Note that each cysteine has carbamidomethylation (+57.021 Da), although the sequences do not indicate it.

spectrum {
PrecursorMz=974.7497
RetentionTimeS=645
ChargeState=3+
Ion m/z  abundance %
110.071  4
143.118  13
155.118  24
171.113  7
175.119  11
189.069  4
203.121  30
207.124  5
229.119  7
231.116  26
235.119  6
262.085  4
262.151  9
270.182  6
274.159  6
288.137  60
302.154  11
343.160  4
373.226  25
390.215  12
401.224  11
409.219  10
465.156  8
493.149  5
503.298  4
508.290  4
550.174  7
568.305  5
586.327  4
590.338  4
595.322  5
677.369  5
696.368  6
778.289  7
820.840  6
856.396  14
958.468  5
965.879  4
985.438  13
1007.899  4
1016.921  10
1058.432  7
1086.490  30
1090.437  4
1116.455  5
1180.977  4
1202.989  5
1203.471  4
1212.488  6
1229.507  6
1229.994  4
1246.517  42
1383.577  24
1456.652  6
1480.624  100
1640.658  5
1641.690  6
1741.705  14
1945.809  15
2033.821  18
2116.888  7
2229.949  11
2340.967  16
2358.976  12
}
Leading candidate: VMGIVENM[Oxidation]SGFTCPHCTECTSVFSR
How sure: 99%
Also possible: nothing close
Calculated monoisotopic mass: 2921.2275 Da | Mass error: -0.1 ppm | Explained intensity: 73% | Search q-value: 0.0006 | Measured neutral mass: 2921.227 Da
Assigned peaks: 110.071: imm(H) | 143.118: int(GI-CO) | 171.113: int(GI) | 175.119: y1 | 189.069: int(MG) | 203.121: a2 | 207.124: int(PH-CO) | 229.119: int(VE) | 231.116: b2 | 235.119: int(PH) | 262.085: int(NM[Oxidation]) | 262.151: y2 | 270.182: int(GIV) | 288.137: b3 | 302.154: int(MGI) | 343.160: int(VEN) | 373.226: a4 | 401.224: b4 | 409.219: y3 | 508.290: y4 | 595.322: y5 | 696.368: y6 | 820.840: y13++ | 856.396: y7 | 985.438: y8 | 1016.921: y17++ | 1058.432: y18-CH4SO++ | 1086.490: y9 | 1090.437: y18++ | 1203.471: y20-NH3++ | 1246.517: y10 | 1383.577: y11 | 1480.624: y12 | 1640.658: y13 | 1741.705: y14 | 1945.809: y16

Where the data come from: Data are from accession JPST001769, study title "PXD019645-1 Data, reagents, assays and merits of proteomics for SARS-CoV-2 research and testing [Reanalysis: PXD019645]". Cleaved with trypsin. Note that the instrument was Orbitrap Fusion Lumos.